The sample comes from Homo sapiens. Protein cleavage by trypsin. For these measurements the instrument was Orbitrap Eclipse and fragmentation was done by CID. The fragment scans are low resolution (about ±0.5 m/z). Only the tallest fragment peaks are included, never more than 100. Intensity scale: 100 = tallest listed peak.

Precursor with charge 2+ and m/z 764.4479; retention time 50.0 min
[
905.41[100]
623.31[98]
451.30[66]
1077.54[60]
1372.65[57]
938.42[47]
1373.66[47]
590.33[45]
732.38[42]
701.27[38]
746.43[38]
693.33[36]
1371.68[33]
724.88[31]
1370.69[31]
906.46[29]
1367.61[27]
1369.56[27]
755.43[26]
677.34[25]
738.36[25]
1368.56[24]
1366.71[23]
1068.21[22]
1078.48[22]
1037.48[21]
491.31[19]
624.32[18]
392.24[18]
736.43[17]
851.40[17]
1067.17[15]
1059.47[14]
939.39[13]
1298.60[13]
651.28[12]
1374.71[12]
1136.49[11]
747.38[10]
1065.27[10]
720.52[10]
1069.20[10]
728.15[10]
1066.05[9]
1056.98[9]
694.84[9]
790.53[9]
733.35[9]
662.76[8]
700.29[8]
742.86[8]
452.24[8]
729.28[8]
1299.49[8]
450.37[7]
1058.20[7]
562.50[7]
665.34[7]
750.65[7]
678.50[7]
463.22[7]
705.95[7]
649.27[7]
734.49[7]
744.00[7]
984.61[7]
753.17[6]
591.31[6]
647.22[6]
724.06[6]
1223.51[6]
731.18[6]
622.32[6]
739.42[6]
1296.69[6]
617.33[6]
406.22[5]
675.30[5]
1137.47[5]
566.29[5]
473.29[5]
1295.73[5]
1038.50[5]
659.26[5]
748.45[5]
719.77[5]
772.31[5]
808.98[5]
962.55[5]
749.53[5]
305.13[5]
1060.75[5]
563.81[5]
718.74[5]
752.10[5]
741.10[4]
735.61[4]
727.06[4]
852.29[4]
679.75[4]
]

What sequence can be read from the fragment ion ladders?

The uncharged mass of the precursor at m/z 764.4479 (2+) is 1526.881 Da.

Reading from the C-terminal end, the y series starts at water plus a proton (19.018):
y1 451.30: +432.28 = K(+304.21)
y2 566.29: +114.99 = D
y3 623.31: +57.02 = G
y4 738.36: +115.05 = D
y5 851.40: +113.04 = L/I
y6 938.42: +87.02 = S
y7 1037.48: +99.06 = V
y8 1136.49: +99.01 = V
Last y ion to whole peptide (MH+): 391.40 = S with the terminal +304.21

Series: b; read from: N-terminus; start: a proton (1.007):
b1 392.24: +391.23 = S with the terminal +304.21
b2 491.31: +99.07 = V
b3 590.33: +99.02 = V
b4 677.34: +87.01 = S
b5 790.53: +113.19 = L/I
b6 905.41: +114.88 = D
b7 962.55: +57.14 = G
b8 1077.54: +114.99 = D
MH+ less water exceeds the last b ion by 432.34, corresponding to K(+304.21)

Spectrum assigned to (tmtpro)-SVVSLDGDK(tmtpro) (calc. 1526.880 Da). The masses do not tell L from I, so that choice is not read from the ladders.

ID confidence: firm
Assignments:
m/z 392.24: b1
m/z 451.30: y1
m/z 452.24: y1 13C
m/z 463.22: a2
m/z 473.29: b2-H2O
m/z 491.31: b2
m/z 566.29: y2
m/z 590.33: b3
m/z 591.31: b3 13C
m/z 623.31: y3
m/z 624.32: y3 13C
m/z 659.26: b4-H2O
m/z 677.34: b4
m/z 678.50: b4 13C
m/z 738.36: y4
m/z 739.42: y4 13C
m/z 755.43: prec-H2O++
m/z 790.53: b5
m/z 851.40: y5
m/z 852.29: y5 13C
m/z 905.41: b6
m/z 906.46: b6 13C
m/z 938.42: y6
m/z 939.39: y6 13C
m/z 962.55: b7
m/z 1037.48: y7
m/z 1038.50: y7 13C
m/z 1059.47: b8-H2O
m/z 1077.54: b8
m/z 1078.48: b8 13C
m/z 1136.49: y8
m/z 1137.47: y8 13C